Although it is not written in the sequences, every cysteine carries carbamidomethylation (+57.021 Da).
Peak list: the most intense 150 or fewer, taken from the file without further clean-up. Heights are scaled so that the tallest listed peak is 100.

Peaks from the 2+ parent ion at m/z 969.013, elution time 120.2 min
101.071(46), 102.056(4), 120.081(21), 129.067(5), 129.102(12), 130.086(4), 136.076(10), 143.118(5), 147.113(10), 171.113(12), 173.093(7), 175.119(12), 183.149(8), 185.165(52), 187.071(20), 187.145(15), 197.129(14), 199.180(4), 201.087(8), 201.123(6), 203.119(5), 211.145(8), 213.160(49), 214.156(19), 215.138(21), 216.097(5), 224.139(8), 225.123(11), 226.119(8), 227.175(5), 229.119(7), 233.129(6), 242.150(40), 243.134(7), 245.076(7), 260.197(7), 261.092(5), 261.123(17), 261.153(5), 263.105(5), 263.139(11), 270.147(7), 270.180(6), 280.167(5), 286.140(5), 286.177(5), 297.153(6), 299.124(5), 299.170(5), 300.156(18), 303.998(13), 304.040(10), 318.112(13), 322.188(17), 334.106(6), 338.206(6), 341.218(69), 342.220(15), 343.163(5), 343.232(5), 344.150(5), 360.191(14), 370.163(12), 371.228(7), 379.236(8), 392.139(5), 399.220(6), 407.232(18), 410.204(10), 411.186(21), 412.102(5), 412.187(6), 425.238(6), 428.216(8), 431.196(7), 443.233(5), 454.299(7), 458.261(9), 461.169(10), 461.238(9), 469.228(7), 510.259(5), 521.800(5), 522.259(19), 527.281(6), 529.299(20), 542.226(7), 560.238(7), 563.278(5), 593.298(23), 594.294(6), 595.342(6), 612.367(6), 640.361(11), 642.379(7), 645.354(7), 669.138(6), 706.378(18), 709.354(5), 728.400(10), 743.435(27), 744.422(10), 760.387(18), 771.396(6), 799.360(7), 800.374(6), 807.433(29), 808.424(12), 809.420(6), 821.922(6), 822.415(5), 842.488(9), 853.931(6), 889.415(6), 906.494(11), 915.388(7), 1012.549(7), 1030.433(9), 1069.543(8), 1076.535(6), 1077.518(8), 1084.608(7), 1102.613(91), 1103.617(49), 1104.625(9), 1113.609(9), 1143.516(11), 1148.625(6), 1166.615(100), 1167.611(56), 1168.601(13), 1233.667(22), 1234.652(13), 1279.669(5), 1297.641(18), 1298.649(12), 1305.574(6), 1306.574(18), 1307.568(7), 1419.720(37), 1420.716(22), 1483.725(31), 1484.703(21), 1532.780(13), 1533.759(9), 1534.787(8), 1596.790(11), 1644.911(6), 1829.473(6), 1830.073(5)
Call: VLQLGEMPYVTLADM[Oxidation]LK
Certainty: 99%
PTMs: oxidation on M15
Molecular formula: C87H145N19O26S2
Backbone bonds with an ion: 14 of 16
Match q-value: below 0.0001
From protein: Ferritin-like protein (napA, A0AAI8MLH8)
Location: 59-75
Taxon: Helicobacter cinaedi
Precursor neutral mass: 1936.011 Da
Order not fixed by the main ion series: V1-L2, G5-E6
Marked peaks: 101.071 Imm-Q, 102.056 Imm-E, 129.102 y(1)-H2O, 130.086 y(1)-NH3, 136.076 Imm-Y, 147.113 y(1), 185.165 a(2), 213.160 b(2), 260.197 y(2), 286.177 int TLA, 299.170 int QLG, 300.156 int LGE, 318.112 int GEM, 334.106 int ADM[Oxidation], 341.218 b(3), 342.220 b(3) iso1, 343.232 y(3)-CH4SO, 360.191 int PYV, 407.232 y(3), 428.216 int QLGE, 431.196 int LGEM, 454.299 b(4), 458.261 y(4)-CH4SO, 461.238 int PYVT, 522.259 y(4), 529.299 y(5)-CH4SO, 593.298 y(5), 612.367 a(6), 640.361 b(6), 642.379 y(6)-CH4SO, 706.378 y(6), 771.396 b(7), 807.433 y(7), 853.931 y(15)-H2O^2, 906.494 y(8), 1069.543 y(9), 1102.613 y(10)-CH4SO, 1103.617 y(10)-CH4SO iso1, 1104.625 y(10)-CH4SO iso2, 1166.615 y(10), 1167.611 y(10) iso1, 1297.641 y(11), 1298.649 y(11) iso1, 1419.720 y(13)-CH4SO, 1420.716 y(13)-CH4SO iso1, 1483.725 y(13), 1596.790 y(14)

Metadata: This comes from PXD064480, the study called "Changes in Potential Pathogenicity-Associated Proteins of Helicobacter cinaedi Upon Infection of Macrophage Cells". The material is from Helicobacter cinaedi CCUG 18818 = ATCC BAA-847. The sample: strain: ATCC BAA-847. Digestion enzyme: trypsin. Note that the instrument was Q Exactive HF.